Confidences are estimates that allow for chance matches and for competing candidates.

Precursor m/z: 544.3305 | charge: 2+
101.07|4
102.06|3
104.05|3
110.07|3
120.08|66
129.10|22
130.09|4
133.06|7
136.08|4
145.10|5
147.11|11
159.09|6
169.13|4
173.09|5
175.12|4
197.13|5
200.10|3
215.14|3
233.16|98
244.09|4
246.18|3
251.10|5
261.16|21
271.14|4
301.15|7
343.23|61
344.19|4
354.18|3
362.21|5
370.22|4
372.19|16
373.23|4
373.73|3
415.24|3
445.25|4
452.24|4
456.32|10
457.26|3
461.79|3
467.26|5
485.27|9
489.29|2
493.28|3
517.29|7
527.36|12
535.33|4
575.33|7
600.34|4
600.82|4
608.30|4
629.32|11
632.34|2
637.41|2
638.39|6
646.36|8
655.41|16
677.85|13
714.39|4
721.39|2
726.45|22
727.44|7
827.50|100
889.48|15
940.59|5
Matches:
1. FITAQALPVK (prob. 99%)
PTMs: none
Error: +2.5 ppm
Bond coverage: 9 of 9
Protein match: Alpha-2-macroglobulin domain protein (Amuc_1565, B2ULJ9)
Location: 190-199
Organism: Akkermansia muciniphila
Residues whose order the peaks leave open: none
Peak annotations:
imm Q 101.07
imm F 120.08
y1-H2O 129.10
y1-NH3 130.09
int. TA-CO 145.10
y1 147.11
int. PV-CO 169.13
int. TA 173.09
int. PV 197.13
int. AQ 200.10
int. IT 215.14
a2 233.16
y2 246.18
b2 261.16
int. AQA 271.14
int. TAQ 301.15
y3 343.23
b3-H2O 344.19
b3 362.21
int. TAQA 372.19
b4-H2O 415.24
y4 456.32
y9-H2O++ 461.79
y5 527.36
precursor-H2O++ 535.33
b6 632.34
y6-NH3 638.39
y6 655.41
y7 726.45
y8 827.50
y9 940.59
Apparently also in the isolation window: DQEQLKPALDAFQK [z=3] - b2 244.09, y4 493.28, y5 608.30, y6 721.39, y8 889.48

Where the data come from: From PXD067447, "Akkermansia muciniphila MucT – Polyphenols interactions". This one is from Akkermansia muciniphila ATCC BAA-835. Sample conditions: strain: MucT (ATCC BAA-835); material: cells; medium: basal medium; treatment: vehicle control; time: 21 h. Proteins were subjected to digestion with trypsin. Acquisition details: instrument Orbitrap Exploris 480, fragmentation HCD.